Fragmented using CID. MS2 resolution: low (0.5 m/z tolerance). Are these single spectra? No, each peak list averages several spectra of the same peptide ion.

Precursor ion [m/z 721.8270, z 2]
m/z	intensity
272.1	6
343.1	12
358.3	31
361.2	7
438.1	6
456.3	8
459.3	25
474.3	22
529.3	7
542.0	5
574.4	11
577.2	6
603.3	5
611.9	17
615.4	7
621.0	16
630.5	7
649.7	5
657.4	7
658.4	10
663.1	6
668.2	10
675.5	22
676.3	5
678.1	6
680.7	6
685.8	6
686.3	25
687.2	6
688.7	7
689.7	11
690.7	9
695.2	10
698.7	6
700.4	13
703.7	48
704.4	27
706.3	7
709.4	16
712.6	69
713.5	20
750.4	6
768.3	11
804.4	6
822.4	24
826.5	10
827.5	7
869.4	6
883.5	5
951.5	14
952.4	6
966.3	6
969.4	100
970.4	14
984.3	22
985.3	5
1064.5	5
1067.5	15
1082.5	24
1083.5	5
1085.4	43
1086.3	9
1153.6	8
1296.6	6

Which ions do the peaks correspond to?
358.3 = y(3) +PNK, 459.3 = y(4) +T, 574.4 = y(5) +D, 675.5 = y(6) +T, 822.4 = y(7) +M[Oxidation], 969.4 = y(8) +F, 1082.5 = y(9) +I, 542.0 = y(9)++, 1153.6 = y(10) +A, 577.2 = y(10)++, 621.0 = y(11)++ +S, 361.2 = b(4), 474.3 = b(5) +I, 768.3 = b(7) +FM[Oxidation], 869.4 = b(8) +T, 984.3 = b(9) +D, 1085.4 = b(10) +T, 1296.6 = b(12) +PN, 657.4 = y(6)-H2O, 658.4 = y(6)-NH3, 804.4 = y(7)-H2O, 951.5 = y(8)-H2O, 1064.5 = y(9)-H2O, 611.9 = y(11)-H2O++, 272.1 = b(3)-H2O, 343.1 = b(4)-H2O, 456.3 = b(5)-H2O, 603.3 = b(6)-H2O, 750.4 = b(7)-H2O, 966.3 = b(9)-H2O, 1067.5 = b(10)-H2O, 712.6 = precursor-H2O++, 970.4 = y(8) isotope, 985.3 = b(9) isotope, 1083.5 = y(9) isotope, 1086.3 = b(10) isotope

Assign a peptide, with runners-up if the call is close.
DSSAIFM[Oxidation]TDTPNK [99%]

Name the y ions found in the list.
y3, y4, y5, y6, y7, y8, y9, y10 and y11.

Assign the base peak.
Assignment for m/z 969.4: y(8), i.e. the last 8 residues (FMTDTPNK), charge 1+.

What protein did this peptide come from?
Tryptophan--tRNA ligase, cytoplasmic (wrs1, Q09692), residues 281 to 293.

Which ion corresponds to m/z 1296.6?
The peak at m/z 1296.6 is assigned to b(12), which represents the first 12 residues (DSSAIFMTDTPN), charge 1+.